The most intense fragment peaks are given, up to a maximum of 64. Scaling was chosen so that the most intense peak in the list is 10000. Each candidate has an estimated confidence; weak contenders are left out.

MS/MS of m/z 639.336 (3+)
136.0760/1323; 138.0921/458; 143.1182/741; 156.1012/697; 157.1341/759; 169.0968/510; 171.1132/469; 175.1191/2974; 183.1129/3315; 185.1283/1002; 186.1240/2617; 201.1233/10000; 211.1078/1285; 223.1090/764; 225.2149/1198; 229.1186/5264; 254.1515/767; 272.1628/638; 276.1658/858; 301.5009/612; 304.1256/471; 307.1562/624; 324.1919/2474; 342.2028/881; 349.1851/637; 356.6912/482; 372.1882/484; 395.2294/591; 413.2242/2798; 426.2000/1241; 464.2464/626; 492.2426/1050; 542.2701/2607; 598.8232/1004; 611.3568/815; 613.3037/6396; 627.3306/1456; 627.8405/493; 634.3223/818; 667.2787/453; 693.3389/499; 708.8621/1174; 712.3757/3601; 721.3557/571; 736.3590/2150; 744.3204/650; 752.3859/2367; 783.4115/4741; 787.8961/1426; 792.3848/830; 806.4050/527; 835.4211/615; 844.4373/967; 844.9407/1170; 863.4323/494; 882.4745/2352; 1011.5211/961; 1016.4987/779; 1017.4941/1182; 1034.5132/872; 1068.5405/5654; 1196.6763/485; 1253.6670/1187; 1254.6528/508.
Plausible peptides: {"EVLASYGKGEVAVAEHTR": 0.99}
Modifications: none | Chemical formula: C83H134N24O28 | Monoisotopic mass: 1914.9799 Da | Backbone bonds with an ion: 15 of 17 | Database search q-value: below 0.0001 | Order taken from the database: E1-V2, A4-S5
Ion assignments: 136.08 [imm(Y)] | 143.12 [VA-CO internal] | 157.13 [LA-CO internal] | 171.11 [VA internal] | 175.12 [y1] | 185.13 [LA internal] | 186.12 [GK internal] | 201.12 [a2] | 211.11 [b2-H2O] | 229.12 [b2] | 276.17 [y2] | 307.16 [y5++] | 324.19 [b3-H2O] | 342.20 [b3] | 349.19 [YGK internal] | 356.69 [y6++] | 372.19 [GKGE internal] | 395.23 [b4-H2O] | 413.22 [y3] | 542.27 [y4] | 598.82 [y11++] | 613.30 [y5] | 627.33 [y12++] | 708.86 [y13++] | 712.38 [y6] | 752.39 [b15++] | 783.41 [y7] | 787.90 [y15++] | 835.42 [y16-H2O++] | 844.44 [y16++] | 844.94 [y16++ isotope] | 882.47 [y8] | 1011.52 [y9] | 1016.50 [b10-H2O] | 1017.49 [b10-NH3] | 1034.51 [b10] | 1068.54 [y10] | 1253.67 [y12]

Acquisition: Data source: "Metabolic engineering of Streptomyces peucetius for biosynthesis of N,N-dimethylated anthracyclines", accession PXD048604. The sample was sourced from Streptomyces peucetius subsp. caesius. Digestion was done with trypsin. MS instrument: Q Exactive HF | fragmentation: HCD.